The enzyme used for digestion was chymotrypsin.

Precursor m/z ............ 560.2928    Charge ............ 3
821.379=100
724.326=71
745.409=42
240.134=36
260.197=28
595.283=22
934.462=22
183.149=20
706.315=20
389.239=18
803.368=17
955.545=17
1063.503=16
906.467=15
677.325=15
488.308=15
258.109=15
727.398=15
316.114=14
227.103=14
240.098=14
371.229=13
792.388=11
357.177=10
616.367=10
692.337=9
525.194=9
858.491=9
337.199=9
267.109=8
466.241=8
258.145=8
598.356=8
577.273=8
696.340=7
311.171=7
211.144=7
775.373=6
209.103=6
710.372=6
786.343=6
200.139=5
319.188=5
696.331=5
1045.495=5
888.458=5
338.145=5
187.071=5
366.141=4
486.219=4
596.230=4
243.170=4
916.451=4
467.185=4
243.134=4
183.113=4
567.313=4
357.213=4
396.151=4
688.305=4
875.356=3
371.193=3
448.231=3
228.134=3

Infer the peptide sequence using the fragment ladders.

The precursor's neutral mass is 1677.857 Da, given m/z 560.2928 and charge 3+.

y series, reading in from the C-terminus, initial value water plus a proton (19.018):
y2 260.197: +241.179 = tentatively K + L/I, order unknown
y3 389.239: +129.042 = E
y4 488.308: +99.069 = V
y5 616.367: +128.059 = Q
y6 745.409: +129.042 = E
y7 858.491: +113.082 = L/I
y8 955.545: +97.054 = P
Remainder from the last y ion to MH+: 723.32 = an open gap

Starting from a proton (1.007), the b series reads from the N-terminus:
b2 200.139: +199.132 = tentatively A + K, order unknown
b3 337.199: +137.060 = H
b4 466.241: +129.042 = E
b5 595.283: +129.042 = E
b6 724.326: +129.043 = E
b7 821.379: +97.053 = P
b8 934.462: +113.083 = L/I
b9 1063.503: +129.041 = E

What the steps support is (199.132 Da)HEEEPLEQVE(241.179 Da); they leave the rest open. Each L may be isoleucine.

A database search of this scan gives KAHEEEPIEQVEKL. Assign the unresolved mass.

The gap of 199.132 is KA, calculated 199.132.
The gap of 241.179 is KL, calculated 241.179.
Its calculated mass is 1677.857 Da, and the precursor gives 1677.857.

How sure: 99%
Fragment matches: b2-NH3 (183.113); PI-CO internal (183.149); b2 (200.139); AH internal (209.103); PI internal (211.144); EP internal (227.103); QV internal (228.134); EQ-H2O internal (240.098); EK-H2O internal (240.134); IE internal (243.134); y2-NH3 (243.170); EQ internal (258.109); EK internal (258.145); y2 (260.197); HE internal (267.109); b3-H2O (319.188); b3 (337.199); AHE internal (338.145); EQV internal (357.177); VEK internal (357.213); IEQ internal (371.193); y3-H2O (371.229); y3 (389.239); HEE internal (396.151); b4-H2O (448.231); b4 (466.241); AHEE internal (467.185); EQVE internal (486.219); y4 (488.308); HEEE internal (525.194); PIEQV internal (567.313); b5-H2O (577.273); b5 (595.283); y5-H2O (598.356); y5 (616.367); a6 (696.331); b6-H2O (706.315); b6 (724.326); y6-H2O (727.398); y6 (745.409); b7-H2O (803.368); b7 (821.379); y7 (858.491); a8 (906.467); b8-H2O (916.451); b8 (934.462); y8 (955.545); b9-H2O (1045.495); b9 (1063.503)